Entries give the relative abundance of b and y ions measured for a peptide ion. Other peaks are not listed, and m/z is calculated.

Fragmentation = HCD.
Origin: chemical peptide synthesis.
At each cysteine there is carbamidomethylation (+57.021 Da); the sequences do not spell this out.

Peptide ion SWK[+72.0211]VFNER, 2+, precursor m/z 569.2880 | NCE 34
mz 175.119 intens 0.22 "y(1)"
mz 274.119 intens 0.16 "b(2)"
mz 304.162 intens 0.04 "y(2)"
mz 418.204 intens 0.11 "y(3)"
mz 474.235 intens 0.15 "b(3)"
mz 482.232 intens 0.02 "b(7)++"
mz 565.273 intens 0.48 "y(4)"
mz 664.341 intens 0.79 "y(5)"
mz 864.457 intens 1.00 "y(6)"

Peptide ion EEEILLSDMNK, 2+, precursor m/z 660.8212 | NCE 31
mz 147.113 intens 1.00 "y(1)"
mz 259.092 intens 0.50 "b(2)"
mz 261.156 intens 0.48 "y(2)"
mz 354.173 intens 0.08 "y(6)++"
mz 388.135 intens 0.48 "b(3)"
mz 467.257 intens 0.13 "y(8)++"
mz 501.219 intens 0.13 "b(4)"
mz 507.223 intens 0.50 "y(4)"
mz 594.255 intens 0.65 "y(5)"
mz 596.300 intens 0.21 "y(10)++"
mz 614.303 intens 0.20 "b(5)"
mz 707.339 intens 0.83 "y(6)"
mz 820.423 intens 0.74 "y(7)"
mz 933.507 intens 0.33 "y(8)"
mz 1062.550 intens 0.14 "y(9)"

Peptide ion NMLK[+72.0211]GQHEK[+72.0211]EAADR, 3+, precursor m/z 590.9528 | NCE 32
mz 175.119 intens 0.59 "y(1)"
mz 181.095 intens 0.01 "y(3)++"
mz 246.091 intens 0.46 "b(2)"
mz 290.146 intens 0.06 "y(2)"
mz 359.175 intens 0.54 "b(3)"
mz 361.183 intens 0.16 "y(3)"
mz 432.220 intens 0.15 "y(4)"
mz 445.714 intens 0.01 "y(7)++"
mz 514.244 intens 0.45 "y(8)++"
mz 561.263 intens 0.18 "y(5)"
mz 578.273 intens 0.02 "y(9)++"
mz 605.798 intens 0.02 "b(9)++"
mz 606.784 intens 0.43 "y(10)++"
mz 616.312 intens 0.01 "b(5)"
mz 706.842 intens 1.00 "y(11)++"
mz 761.379 intens 0.18 "y(6)"
mz 763.384 intens 0.95 "y(12)++"
mz 828.904 intens 0.04 "y(13)++"
mz 890.421 intens 0.09 "y(7)"
mz 1027.480 intens 0.13 "y(8)"
mz 1155.539 intens 0.01 "y(9)"
mz 1212.560 intens 0.06 "y(10)"

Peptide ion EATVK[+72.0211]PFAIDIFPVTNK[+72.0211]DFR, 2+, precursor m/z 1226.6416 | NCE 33
mz 175.119 intens 0.15 "y(1)"
mz 201.087 intens 0.08 "b(2)"
mz 302.135 intens 0.29 "b(3)"
mz 322.187 intens 0.55 "y(2)"
mz 401.203 intens 0.20 "b(4)"
mz 437.214 intens 0.05 "y(3)"
mz 601.319 intens 0.07 "b(5)"
mz 637.330 intens 0.05 "y(4)"
mz 698.372 intens 0.01 "b(6)"
mz 712.364 intens 0.01 "y(11)++"
mz 751.373 intens 0.08 "y(5)"
mz 804.425 intens 0.04 "y(13)++"
mz 845.440 intens 0.01 "b(7)"
mz 852.421 intens 0.13 "y(6)"
mz 916.477 intens 0.02 "b(8)"
mz 926.486 intens 0.01 "y(15)++"
mz 951.489 intens 0.04 "y(7)"
mz 1026.544 intens 0.02 "y(16)++"
mz 1048.542 intens 1.00 "y(8)"
mz 1195.611 intens 0.78 "y(9)"
mz 1308.695 intens 0.45 "y(10)"
mz 1423.722 intens 0.49 "y(11)"
mz 1536.806 intens 0.27 "y(12)"
mz 1607.843 intens 0.17 "y(13)"
mz 1754.911 intens 0.08 "y(14)"
mz 1851.964 intens 0.79 "y(15)"

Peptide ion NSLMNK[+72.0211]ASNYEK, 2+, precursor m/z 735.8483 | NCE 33
mz 147.113 intens 0.60 "y(1)"
mz 202.082 intens 0.57 "b(2)"
mz 276.155 intens 0.18 "y(2)"
mz 315.166 intens 0.99 "b(3)"
mz 446.207 intens 0.17 "b(4)"
mz 553.262 intens 0.23 "y(4)"
mz 640.294 intens 0.52 "y(5)"
mz 711.331 intens 0.87 "y(6)"
mz 911.447 intens 0.40 "y(7)"
mz 1025.490 intens 0.94 "y(8)"
mz 1156.530 intens 1.00 "y(9)"
mz 1269.614 intens 0.22 "y(10)"

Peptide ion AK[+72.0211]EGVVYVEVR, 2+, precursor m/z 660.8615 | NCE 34
mz 175.119 intens 0.19 "y(1)"
mz 272.160 intens 0.44 "b(2)"
mz 274.187 intens 0.21 "y(2)"
mz 401.203 intens 0.10 "b(3)"
mz 403.230 intens 0.07 "y(3)"
mz 432.253 intens 0.04 "y(7)++"
mz 458.225 intens 0.05 "b(4)"
mz 502.298 intens 0.07 "y(4)"
mz 557.293 intens 0.03 "b(5)"
mz 656.361 intens 0.01 "b(6)"
mz 665.362 intens 0.29 "y(5)"
mz 764.430 intens 0.49 "y(6)"
mz 863.499 intens 0.09 "y(7)"
mz 920.520 intens 0.68 "y(8)"
mz 1049.563 intens 1.00 "y(9)"

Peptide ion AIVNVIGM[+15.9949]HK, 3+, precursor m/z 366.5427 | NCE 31
mz 147.113 intens 0.63 "y(1)"
mz 185.128 intens 0.52 "b(2)"
mz 244.618 intens 0.01 "y(4)++"
mz 284.172 intens 0.36 "y(2)"
mz 301.160 intens 0.03 "y(5)++"
mz 350.694 intens 0.16 "y(6)++"
mz 398.240 intens 0.16 "b(4)"
mz 407.716 intens 0.29 "y(7)++"
mz 431.207 intens 0.04 "y(3)"
mz 457.250 intens 0.88 "y(8)++"
mz 476.258 intens 0.01 "b(9)++"
mz 488.229 intens 0.98 "y(4)"
mz 497.308 intens 0.07 "b(5)"
mz 513.792 intens 0.07 "y(9)++"
mz 601.313 intens 1.00 "y(5)"
mz 700.381 intens 0.48 "y(6)"
mz 814.424 intens 0.20 "y(7)"

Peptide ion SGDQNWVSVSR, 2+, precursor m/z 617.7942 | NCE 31
mz 145.061 intens 0.16 "b(2)"
mz 175.119 intens 0.16 "y(1)"
mz 260.088 intens 0.24 "b(3)"
mz 262.151 intens 0.30 "y(2)"
mz 361.219 intens 0.12 "y(3)"
mz 367.203 intens 0.01 "y(6)++"
mz 388.146 intens 0.09 "b(4)"
mz 424.225 intens 0.01 "y(7)++"
mz 448.251 intens 1.00 "y(4)"
mz 488.254 intens 0.02 "y(8)++"
mz 502.189 intens 0.09 "b(5)"
mz 545.767 intens 0.01 "y(9)++"
mz 547.320 intens 0.89 "y(5)"
mz 688.269 intens 0.08 "b(6)"
mz 733.399 intens 0.57 "y(6)"
mz 787.337 intens 0.01 "b(7)"
mz 847.442 intens 0.44 "y(7)"
mz 874.369 intens 0.01 "b(8)"
mz 975.501 intens 0.09 "y(8)"
mz 1090.528 intens 0.02 "y(9)"
mz 1147.549 intens 0.01 "y(10)"